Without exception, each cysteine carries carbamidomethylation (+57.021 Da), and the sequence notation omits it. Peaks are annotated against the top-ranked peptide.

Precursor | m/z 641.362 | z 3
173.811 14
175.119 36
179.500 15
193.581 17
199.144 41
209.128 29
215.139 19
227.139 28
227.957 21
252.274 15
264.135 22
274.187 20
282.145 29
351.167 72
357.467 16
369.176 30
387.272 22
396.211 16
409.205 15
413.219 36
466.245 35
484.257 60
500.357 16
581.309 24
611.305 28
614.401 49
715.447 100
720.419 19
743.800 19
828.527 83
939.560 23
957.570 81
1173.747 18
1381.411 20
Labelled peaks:
y1 175.12
y2 274.19
y3 387.27
y4 500.36
y5 614.40
y6 715.45
y7 828.53
y8 957.57
b2 227.14
b3 413.22
b4 484.26
b5 581.31
y8-H2O 939.56
b2-H2O 209.13
b4-H2O 466.25
a2 199.14
internal LT 215.14
internal PPS-H2O 264.14
internal PPS 282.15
internal PPSS 369.18
internal PPSSIE 611.31
Possible peptides: {"[+26.0157]-VTWAPPSSIELTNLLVR": "85%", "something unlisted": "15%"}
Calculated mass: 1921.0673 Da
Backbone bonds with an ion: 12 of 16
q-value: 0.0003
Precursor neutral mass: 1921.064 Da
Stretches of unproven order: V1-T2, P6-I9

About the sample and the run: Digestion protease: trypsin. Acquisition was done on Q Exactive.